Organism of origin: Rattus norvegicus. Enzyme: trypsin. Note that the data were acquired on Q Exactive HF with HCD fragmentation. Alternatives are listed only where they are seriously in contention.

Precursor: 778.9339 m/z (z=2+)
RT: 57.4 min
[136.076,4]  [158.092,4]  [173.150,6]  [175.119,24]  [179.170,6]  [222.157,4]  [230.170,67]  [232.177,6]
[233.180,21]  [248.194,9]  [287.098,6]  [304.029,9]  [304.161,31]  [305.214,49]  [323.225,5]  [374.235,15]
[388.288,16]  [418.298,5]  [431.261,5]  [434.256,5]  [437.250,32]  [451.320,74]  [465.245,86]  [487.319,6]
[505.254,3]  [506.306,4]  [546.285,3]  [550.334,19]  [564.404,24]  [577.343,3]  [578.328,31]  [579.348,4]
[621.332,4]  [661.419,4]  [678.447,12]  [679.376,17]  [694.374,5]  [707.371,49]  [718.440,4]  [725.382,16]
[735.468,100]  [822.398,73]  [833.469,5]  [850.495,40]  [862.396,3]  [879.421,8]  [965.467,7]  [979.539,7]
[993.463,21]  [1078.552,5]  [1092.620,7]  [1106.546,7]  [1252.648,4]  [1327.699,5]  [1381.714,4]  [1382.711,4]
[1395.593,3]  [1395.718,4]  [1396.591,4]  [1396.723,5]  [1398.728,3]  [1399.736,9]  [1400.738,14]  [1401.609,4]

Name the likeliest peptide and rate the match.
  [TMTpro]-C[Carbamidomethyl]LEN[Deamidated]GNLK[TMTpro], probability 99%

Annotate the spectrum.
y(1) at 451.320, y(2) at 564.404, y(3) at 678.447, y(4) at 735.468, y(5) at 850.495, y(6) at 979.539, y(7) at 1092.620, b(1) at 465.245, b(2) at 578.328, b(3) at 707.371, b(4) at 822.398, b(5) at 879.421, b(6) at 993.463, b(7) at 1106.546, y(3)-NH3 at 661.419, y(4)-NH3 at 718.440, y(5)-NH3 at 833.469, b(5)-NH3 at 862.396, a(1) at 437.250, a(2) at 550.334, a(3) at 679.376, a(6) at 965.467, a(7) at 1078.552, internal N[Deamidated]GN at 287.098, tag ion at 305.214

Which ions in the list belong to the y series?
y1, y2, y3, y4, y5, y6 and y7.